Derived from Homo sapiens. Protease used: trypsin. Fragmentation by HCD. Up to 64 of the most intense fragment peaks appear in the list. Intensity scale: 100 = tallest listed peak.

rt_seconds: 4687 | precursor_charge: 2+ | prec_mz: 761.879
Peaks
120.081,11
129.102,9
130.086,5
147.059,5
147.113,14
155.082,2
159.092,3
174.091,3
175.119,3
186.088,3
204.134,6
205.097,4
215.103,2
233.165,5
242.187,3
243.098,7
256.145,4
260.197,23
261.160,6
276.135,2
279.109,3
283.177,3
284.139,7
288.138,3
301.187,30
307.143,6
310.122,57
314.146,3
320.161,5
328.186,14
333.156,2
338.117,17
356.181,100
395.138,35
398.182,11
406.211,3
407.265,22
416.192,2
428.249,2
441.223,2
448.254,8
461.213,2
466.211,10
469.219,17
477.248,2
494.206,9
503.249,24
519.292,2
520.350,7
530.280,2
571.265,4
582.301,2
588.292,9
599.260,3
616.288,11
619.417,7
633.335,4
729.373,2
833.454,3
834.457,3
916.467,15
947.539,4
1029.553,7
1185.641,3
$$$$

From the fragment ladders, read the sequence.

Precursor at m/z 761.879 and 2+, hence neutral mass 1521.743 Da.

Take water plus a proton (19.018) as the start and read the y series from the C-terminus:
y1 147.113: +128.095 = K
y2 204.134: +57.021 = G
y3 301.187: +97.053 = P
y4 448.254: +147.067 = F
y5 519.292: +71.038 = A
y6 633.335: +114.043 = N
y8 916.467: +283.132 = possibly P + W (order not shown)
y9 1029.553: +113.086 = L/I
y 1185.641: +156.088 = possibly R, or G + V (order not shown)
The whole peptide (MH+) lies 337.11 above the last y ion, matching residues left unassigned

b ladder as read from the N-terminus, with a proton (1.007) as the base:
b 338.117: +337.110 = residues left unassigned
b 395.138: +57.021 = G
b 494.206: +99.068 = V

The steps fix <gap 337.110>GVL<gap 283.132>NAFPGK, where a mass stands for residues that they leave open. L is written for L/I.

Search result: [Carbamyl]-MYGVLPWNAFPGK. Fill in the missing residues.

[Carbamyl]-MY weighs 337.110, for the gap of 337.110.
PW weighs 283.132, for the gap of 283.132.
The peptide's calculated mass is 1521.744 Da.

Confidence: high
Assigned peaks:
- 147.113: y1
- 204.134: y2
- 301.187: y3
- 448.254: y4
- 519.292: y5
- 633.335: y6
- 916.467: y8
- 1029.553: y9
- 1185.641: y11
- 338.117: b2
- 395.138: b3
- 494.206: b4
- 129.102: y1-H2O
- 130.086: y1-NH3
- 283.177: y3-H2O
- 147.059: a1
- 310.122: a2
- 466.211: a4
- 320.161: int. YGV
- 333.156: int. NAF
- 398.182: int. PWN
- 469.219: int. PWNA
- 616.288: int. PWNAF
- 120.081: immonium F
- 159.092: immonium W